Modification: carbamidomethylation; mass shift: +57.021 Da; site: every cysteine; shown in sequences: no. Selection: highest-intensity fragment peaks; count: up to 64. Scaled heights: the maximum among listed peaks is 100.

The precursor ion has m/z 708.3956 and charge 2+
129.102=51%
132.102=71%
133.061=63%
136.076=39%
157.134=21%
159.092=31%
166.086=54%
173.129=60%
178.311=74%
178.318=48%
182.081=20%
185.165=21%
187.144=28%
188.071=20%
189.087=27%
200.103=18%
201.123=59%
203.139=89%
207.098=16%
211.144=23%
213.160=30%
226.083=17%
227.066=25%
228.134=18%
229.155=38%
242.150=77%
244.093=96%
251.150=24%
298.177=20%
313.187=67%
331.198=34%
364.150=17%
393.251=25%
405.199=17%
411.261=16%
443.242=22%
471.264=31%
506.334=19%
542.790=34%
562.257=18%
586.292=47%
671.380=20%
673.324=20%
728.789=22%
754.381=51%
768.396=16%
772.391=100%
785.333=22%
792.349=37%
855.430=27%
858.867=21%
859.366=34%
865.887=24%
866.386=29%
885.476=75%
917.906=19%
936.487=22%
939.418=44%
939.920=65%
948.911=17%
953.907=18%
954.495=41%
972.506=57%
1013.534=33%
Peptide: SLPLLM[+15.9949]DSVIQAL
P(correct): 0.99
Formula: C63H110N14O20S
Calculated mass: 1414.7742 Da
Share of listed intensity explained: 31%
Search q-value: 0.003
Taxon: Homo sapiens
Residues the ladder does not order: S1-L2, L5-M6, D7-V9
Interpreted peaks: 132.102 [y1], 173.129 [a2], 201.123 [b2], 203.139 [y2], 298.177 [b3], 313.187 [y3-H2O], 331.198 [y3], 393.251 [b4-H2O], 411.261 [b4], 471.264 [internal PLLM[+15.9949]], 506.334 [b5-H2O], 586.292 [internal PLLM[+15.9949]D], 671.380 [b6], 673.324 [internal PLLM[+15.9949]DS], 768.396 [b7-H2O], 855.430 [b8-H2O], 954.495 [b9-H2O], 972.506 [b9]

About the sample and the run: Taxon: Homo sapiens. Experimental condition: method: Orbitrap Fusion Lumos, chymotrypsin digest, EThcD. The proteins had been digested by chymotrypsin. Acquired with HCD fragmentation.